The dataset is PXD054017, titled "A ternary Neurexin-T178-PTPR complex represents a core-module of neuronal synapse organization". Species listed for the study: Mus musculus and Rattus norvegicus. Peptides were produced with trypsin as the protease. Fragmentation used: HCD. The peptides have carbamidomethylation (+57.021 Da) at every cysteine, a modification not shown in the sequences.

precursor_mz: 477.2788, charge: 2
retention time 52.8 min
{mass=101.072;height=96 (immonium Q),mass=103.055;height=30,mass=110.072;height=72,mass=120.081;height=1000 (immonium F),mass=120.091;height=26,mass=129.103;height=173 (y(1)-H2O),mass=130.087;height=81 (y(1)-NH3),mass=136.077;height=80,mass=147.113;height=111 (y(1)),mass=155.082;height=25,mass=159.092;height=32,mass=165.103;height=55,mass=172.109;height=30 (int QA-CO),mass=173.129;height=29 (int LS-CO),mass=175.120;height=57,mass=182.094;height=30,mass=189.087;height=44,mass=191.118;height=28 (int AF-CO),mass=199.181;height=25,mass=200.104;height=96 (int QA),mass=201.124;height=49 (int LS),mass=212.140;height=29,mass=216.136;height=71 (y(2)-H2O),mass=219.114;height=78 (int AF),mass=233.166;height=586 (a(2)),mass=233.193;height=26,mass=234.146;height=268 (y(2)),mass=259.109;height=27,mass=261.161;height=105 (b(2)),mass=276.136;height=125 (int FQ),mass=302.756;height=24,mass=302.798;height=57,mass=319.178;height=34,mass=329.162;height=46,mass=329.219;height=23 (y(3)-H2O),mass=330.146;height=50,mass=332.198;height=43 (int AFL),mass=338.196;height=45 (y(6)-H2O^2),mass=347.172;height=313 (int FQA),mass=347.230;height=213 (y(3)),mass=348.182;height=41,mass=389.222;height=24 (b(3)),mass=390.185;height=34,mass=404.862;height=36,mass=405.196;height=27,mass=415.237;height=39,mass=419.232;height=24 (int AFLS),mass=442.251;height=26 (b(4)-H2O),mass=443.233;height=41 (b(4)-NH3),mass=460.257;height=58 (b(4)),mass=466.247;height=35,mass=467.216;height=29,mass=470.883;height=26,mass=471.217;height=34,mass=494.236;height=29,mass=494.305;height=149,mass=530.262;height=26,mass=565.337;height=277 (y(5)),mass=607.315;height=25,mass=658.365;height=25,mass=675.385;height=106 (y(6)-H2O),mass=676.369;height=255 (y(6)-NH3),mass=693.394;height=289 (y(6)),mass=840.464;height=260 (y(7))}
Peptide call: IFQAFLSK
Probability: 0.99
PTMs: none
Explained intensity: 79%
Cleavages seen: 7 of 7
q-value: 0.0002
Source protein: Plexin C1 (Plxnc1, A0A8I5ZKT8)
Location: 1428-1435
Species: Rattus norvegicus